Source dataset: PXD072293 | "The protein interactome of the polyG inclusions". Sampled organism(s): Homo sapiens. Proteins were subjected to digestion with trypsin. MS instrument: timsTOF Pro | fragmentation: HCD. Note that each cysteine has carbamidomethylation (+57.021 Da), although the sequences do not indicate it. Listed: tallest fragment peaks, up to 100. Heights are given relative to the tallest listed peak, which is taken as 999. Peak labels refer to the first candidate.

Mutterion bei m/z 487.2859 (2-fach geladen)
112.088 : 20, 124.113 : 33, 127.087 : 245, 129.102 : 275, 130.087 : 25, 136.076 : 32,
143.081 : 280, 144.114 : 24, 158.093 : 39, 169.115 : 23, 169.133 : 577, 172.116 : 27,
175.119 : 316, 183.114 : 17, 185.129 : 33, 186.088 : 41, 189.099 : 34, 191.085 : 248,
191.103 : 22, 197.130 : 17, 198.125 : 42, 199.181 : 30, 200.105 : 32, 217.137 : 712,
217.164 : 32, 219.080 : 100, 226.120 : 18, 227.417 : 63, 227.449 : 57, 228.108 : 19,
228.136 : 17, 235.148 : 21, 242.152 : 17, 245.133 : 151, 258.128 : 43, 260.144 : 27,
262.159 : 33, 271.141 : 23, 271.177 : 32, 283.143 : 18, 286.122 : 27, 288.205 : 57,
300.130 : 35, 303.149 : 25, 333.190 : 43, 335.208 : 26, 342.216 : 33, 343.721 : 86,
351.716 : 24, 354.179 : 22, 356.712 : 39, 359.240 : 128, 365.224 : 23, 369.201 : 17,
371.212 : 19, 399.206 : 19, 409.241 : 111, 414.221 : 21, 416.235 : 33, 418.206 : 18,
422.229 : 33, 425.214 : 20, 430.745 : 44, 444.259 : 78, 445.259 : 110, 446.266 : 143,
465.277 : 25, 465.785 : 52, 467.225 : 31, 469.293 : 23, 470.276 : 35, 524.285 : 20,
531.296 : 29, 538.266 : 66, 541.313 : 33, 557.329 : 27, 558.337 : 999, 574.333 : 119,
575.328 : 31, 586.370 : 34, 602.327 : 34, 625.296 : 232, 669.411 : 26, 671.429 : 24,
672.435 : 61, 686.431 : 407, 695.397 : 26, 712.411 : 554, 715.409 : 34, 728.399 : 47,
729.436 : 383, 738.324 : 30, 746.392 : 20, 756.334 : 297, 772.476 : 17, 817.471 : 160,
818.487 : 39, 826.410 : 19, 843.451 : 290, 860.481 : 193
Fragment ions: 175.119 (y1 +R), 288.205 (y2 +L), 359.240 (y3 +A), 558.337 (y5 +AQ), 729.436 (y6 +K[Carbamyl]), 365.224 (y6++), 860.481 (y7 +M), 430.745 (y7++), 245.133 (b2 +IM), 416.235 (b3 +K[Carbamyl]), 158.093 (y1-NH3), 271.177 (y2-NH3), 342.216 (y3-NH3), 469.293 (y4-H2O), 470.276 (y4-NH3), 541.313 (y5-NH3), 712.411 (y6-NH3), 356.712 (y6-NH3++), 843.451 (y7-NH3), 422.229 (y7-NH3++), 399.206 (b3-NH3), 217.137 (a2), 185.129 (int(AL)), 200.105 (int(AQ)), 271.141 (int(AQA)), 303.149 (int(MK[Carbamyl])), 112.088 (imm(R-NH3))
Peptide matches: {"IMK[Carbamyl]AQALR": "90%"}
Formula: C41H76N14O11S; Share of listed intensity explained: 45%; Bonds covered: 6 of 7; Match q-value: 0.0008